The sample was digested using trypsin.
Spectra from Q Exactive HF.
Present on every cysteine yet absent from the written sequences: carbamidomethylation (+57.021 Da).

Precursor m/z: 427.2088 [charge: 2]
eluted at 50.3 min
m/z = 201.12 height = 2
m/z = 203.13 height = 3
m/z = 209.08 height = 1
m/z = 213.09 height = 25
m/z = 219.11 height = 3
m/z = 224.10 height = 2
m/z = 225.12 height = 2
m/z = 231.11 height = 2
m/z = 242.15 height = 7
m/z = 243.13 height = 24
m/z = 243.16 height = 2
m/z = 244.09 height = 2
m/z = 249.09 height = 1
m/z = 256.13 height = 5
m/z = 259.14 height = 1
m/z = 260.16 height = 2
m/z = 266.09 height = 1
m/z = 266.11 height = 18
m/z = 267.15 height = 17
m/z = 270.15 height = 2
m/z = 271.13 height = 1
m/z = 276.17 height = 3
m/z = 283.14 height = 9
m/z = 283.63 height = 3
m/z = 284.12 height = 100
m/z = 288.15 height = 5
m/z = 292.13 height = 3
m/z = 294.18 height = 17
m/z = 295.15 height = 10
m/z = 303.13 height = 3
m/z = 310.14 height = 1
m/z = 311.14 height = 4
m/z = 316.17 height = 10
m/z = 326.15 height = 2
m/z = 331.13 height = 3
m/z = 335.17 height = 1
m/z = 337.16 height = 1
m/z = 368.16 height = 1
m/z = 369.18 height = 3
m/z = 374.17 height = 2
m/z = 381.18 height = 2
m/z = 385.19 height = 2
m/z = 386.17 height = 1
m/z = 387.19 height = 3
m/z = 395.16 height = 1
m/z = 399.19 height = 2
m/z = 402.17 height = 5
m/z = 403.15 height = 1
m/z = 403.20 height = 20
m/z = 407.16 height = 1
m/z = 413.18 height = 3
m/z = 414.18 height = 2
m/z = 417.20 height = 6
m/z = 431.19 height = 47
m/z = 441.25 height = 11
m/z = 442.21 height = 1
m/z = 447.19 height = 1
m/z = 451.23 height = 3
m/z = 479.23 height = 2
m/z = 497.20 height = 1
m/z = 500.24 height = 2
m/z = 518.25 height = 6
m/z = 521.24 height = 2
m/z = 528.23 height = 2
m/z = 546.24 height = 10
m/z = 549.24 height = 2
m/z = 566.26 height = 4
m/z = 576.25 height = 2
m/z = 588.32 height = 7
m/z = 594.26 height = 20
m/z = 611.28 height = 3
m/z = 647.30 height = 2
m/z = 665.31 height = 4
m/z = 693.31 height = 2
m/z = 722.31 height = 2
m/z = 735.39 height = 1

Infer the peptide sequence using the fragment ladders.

With m/z 427.2088 and charge 2+, the precursor has a neutral mass of 852.403 Da.

Series: b; read from: N-terminus; start: a proton (1.007):
b2 213.09: +212.08 = a mass that would fit D + P
b3 284.12: +71.03 = A
b4 431.19: +147.07 = F
b5 594.26: +163.07 = Y
b6 722.31: +128.05 = Q
From: last b ion; to: whole peptide (MH+ - H2O); difference: 113.09 = L/I

Partial sequence: [gap 212.08]AFYQL. L is written for L/I.

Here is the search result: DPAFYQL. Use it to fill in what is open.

DP weighs 212.080, for the gap of 212.08.
The peptide's calculated mass is 852.402 Da.

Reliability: 95%
Assignments: 260.16 -> y2; 213.09 -> b2; 284.12 -> b3; 431.19 -> b4; 594.26 -> b5; 722.31 -> b6; 242.15 -> y2-H2O; 243.13 -> y2-NH3; 266.11 -> b3-H2O; 413.18 -> b4-H2O; 576.25 -> b5-H2O; 256.13 -> a3; 403.20 -> a4; 566.26 -> a5; 219.11 -> int(AF); 283.14 -> int(FY-CO); 292.13 -> int(YQ); 311.14 -> int(FY); 316.17 -> int(PAF); 479.23 -> int(PAFY)